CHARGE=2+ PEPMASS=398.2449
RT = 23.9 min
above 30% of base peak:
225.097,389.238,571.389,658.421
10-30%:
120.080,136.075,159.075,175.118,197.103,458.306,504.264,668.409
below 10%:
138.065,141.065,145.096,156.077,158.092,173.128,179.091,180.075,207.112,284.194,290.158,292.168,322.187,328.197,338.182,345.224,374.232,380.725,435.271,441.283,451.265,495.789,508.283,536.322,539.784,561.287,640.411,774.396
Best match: HSLIGLR (prob. 99%)
Modifications: none
Precursor mass error: -1.3 ppm
Matched intensity: 64%
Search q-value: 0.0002
Protein match: Nucleoporin_N domain-containing protein (npp-8, Q95Y15)
Measured neutral mass: 794.475 Da
Peak labels:
m/z 175.118: y1
m/z 345.224: y3
m/z 458.306: y4
m/z 571.389: y5
m/z 658.421: y6
m/z 225.097: b2
m/z 338.182: b3
m/z 451.265: b4
m/z 508.283: b5
m/z 158.092: y1-NH3
m/z 328.197: y3-NH3
m/z 441.283: y4-NH3
m/z 640.411: y6-H2O
m/z 197.103: a2
m/z 389.238: prec-H2O++
m/z 284.194: int. LIG

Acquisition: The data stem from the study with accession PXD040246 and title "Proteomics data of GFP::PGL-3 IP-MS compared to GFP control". The origin of the sample is Caenorhabditis elegans. The sample: material: embryos; treatment: heat stress (26 °C); extract: GFP-Trap immunoprecipitation. Proteins were subjected to digestion with trypsin. The spectra come from Orbitrap Exploris 480, and fragmentation was by HCD.